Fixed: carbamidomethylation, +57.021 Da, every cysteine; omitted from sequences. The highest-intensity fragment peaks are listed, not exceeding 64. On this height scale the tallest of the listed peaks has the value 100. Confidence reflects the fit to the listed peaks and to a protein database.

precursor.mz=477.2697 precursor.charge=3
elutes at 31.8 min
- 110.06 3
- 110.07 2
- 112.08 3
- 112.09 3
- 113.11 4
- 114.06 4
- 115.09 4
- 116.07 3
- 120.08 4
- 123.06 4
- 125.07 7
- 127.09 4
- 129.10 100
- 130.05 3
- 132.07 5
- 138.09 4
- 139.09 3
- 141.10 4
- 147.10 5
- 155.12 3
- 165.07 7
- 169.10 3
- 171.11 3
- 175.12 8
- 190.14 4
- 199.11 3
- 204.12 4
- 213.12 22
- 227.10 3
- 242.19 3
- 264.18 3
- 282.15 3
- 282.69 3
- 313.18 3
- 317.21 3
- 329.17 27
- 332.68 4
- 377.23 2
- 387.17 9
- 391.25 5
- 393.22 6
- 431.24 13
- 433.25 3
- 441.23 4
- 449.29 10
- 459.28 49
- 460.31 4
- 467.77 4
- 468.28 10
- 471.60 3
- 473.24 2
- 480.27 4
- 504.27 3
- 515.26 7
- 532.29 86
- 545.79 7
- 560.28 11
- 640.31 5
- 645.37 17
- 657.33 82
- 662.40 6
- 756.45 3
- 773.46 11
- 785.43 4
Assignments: {"175.12": "y1 +R", "431.24": "y3 +QQ", "560.28": "y4 +E", "657.33": "y5 +P", "329.17": "y5 2+", "785.43": "y6 +K", "393.22": "y6 2+", "532.29": "b4", "645.37": "b5 +I", "773.46": "b6 +K", "127.09": "b2-NH3 2+", "515.26": "b4-NH3", "756.45": "b6-NH3", "199.11": "PE-CO internal", "227.10": "PE internal", "242.19": "IK internal", "468.28": "IKPE internal", "112.09": "imm R-NH3", "120.08": "imm F"}
Rank 1: RLFDIKPEQQR 99%
Elemental formula: C63H104N20O18
Monoisotopic mass: 1428.7837 Da
Precursor mass error: +2.5 ppm
Matched intensity: 47%
Cleavages seen: 6 of 10
Protein: Ribonuclease P protein subunit p29 (POP4, O95707)
Precursor neutral mass: 1428.787 Da

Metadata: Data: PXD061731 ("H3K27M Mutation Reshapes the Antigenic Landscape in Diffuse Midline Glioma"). In terms of species, the sample is from Homo sapiens. Data were acquired on peptides that had not been treated with a protease. The instrument was Orbitrap Exploris 480, and the fragmentation method was HCD.